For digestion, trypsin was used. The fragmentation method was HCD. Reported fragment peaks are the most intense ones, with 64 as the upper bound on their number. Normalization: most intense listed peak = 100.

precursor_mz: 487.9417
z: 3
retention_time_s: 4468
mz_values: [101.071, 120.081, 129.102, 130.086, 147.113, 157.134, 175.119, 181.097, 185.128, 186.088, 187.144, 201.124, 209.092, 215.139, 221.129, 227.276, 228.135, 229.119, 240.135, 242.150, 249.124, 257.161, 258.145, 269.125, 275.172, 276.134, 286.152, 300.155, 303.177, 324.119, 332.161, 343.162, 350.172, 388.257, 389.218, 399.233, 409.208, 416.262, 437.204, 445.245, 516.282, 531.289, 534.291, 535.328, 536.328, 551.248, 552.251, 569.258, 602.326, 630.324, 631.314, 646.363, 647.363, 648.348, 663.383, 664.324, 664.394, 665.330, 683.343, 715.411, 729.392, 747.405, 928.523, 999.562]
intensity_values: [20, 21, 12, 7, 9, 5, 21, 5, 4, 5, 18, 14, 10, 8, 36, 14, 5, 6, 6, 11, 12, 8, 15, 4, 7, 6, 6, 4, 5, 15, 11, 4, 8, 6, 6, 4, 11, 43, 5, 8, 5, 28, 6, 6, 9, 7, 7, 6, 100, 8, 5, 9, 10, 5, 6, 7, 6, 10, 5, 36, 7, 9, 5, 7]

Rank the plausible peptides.
TFTIANVIADLQR [0.99]

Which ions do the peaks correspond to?
175.119  y1 +R
303.177  y2 +Q
416.262  y3 +L
531.289  y4 +D
602.326  y5 +A
715.411  y6 +I
928.523  y8 +NV
999.562  y9 +A
249.124  b2 +TF
350.172  b3 +T
534.291  b5 +IA
747.405  b7 +NV
286.152  y2-NH3
399.233  y3-NH3
332.161  b3-H2O
445.245  b4-H2O
516.282  b5-H2O
630.324  b6-H2O
631.314  b6-NH3
729.392  b7-H2O
221.129  a2
157.134  int(IA-CO)
185.128  int(IA)
186.088  int(AN)
187.144  int(TI-CO)
201.124  int(DL-CO)
215.139  int(TI)
229.119  int(DL)
242.150  int(LQ)
300.155  int(IAD)
101.071  Imm-Q
120.081  Imm-F

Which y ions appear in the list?
y1, y2, y3, y4, y5, y6, y8 and y9.

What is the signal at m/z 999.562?
The signal at m/z 999.562 corresponds to y9, namely the last 9 residues (ANVIADLQR), charge 1+.